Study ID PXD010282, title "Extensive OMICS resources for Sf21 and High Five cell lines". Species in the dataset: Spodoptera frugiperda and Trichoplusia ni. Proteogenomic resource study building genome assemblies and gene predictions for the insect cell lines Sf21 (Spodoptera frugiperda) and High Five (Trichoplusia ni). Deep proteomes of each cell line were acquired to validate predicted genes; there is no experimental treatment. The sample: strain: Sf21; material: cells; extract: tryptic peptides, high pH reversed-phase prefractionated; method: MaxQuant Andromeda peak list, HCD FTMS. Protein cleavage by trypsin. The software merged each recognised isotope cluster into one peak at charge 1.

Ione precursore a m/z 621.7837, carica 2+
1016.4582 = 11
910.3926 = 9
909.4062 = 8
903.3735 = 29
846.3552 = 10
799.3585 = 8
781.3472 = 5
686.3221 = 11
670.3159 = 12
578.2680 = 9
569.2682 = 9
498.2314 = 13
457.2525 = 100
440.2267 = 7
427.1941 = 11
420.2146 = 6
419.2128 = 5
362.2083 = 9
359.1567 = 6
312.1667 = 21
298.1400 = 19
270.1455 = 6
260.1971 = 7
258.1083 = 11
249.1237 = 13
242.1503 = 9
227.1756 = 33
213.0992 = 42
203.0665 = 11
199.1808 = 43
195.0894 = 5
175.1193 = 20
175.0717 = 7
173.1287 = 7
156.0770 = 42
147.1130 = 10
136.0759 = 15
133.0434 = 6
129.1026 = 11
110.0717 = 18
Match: DSIQETAADVGH - 0.99
PTMs: none
Molecular formula: C50H79N15O22
Intensity explained: 41%
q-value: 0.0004
Peptide ends: one end was not made by the enzyme
Residues the ladder does not order: D1-S2, I3-Q4
Fragment matches:
110.0717,immonium H
156.0770,y1+
175.0717,a2+
195.0894,y2-H2O+
203.0665,b2+
213.0992,y2+
258.1083,internal-AAD
298.1400,b3-H2O+
312.1667,y3+
359.1567,internal-QET
427.1941,y4+
498.2314,y5+
569.2682,y6+
670.3159,y7+
781.3472,y8-H2O+
799.3585,y8+
909.4062,y9-H2O+
910.3926,y9-NH3+